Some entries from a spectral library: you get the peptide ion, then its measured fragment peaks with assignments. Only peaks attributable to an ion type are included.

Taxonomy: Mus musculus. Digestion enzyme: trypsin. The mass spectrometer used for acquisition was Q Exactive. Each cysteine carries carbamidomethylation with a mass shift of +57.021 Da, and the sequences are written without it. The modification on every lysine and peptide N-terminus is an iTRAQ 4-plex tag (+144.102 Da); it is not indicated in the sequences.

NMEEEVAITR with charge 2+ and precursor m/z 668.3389
112.087 7 R-17 immonium
145.108 65 intact tag
158.092 14 y1-17
175.119 100 y1
231.157 13 a1
259.093 9 internal-EE
259.139 18 y2-17
259.152 52 b1
276.166 15 y2
362.198 9 a2
372.224 7 y3-17
388.135 8 internal-EEE
389.249 10 y3
390.190 12 b2
460.287 18 y4
491.240 9 a3
519.237 27 b3
559.357 38 y5
648.277 20 b4
659.832 7 prec-17(2+)
688.399 35 y6
777.322 61 b5
799.432 8 y7-18
817.441 45 y7
876.390 30 b6
928.475 11 y8-18
946.485 41 y8
947.425 14 b7
1077.522 67 y9
Confidence: very high

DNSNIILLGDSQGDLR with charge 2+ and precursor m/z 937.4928
145.109 29 intact tag
158.092 13 y1-17
175.119 46 y1
260.136 25 b1
288.203 100 y2
374.180 8 b2
443.199 9 b3-18
461.211 15 b3
557.245 24 b4-18
558.231 8 b4-17
575.253 100 b4
660.340 18 a5
675.344 49 y6
688.336 55 b5
784.406 9 b6-17
801.420 15 b6
847.394 27 y8
960.472 20 y9
1073.557 24 y10
1186.646 10 y11
Confidence: very high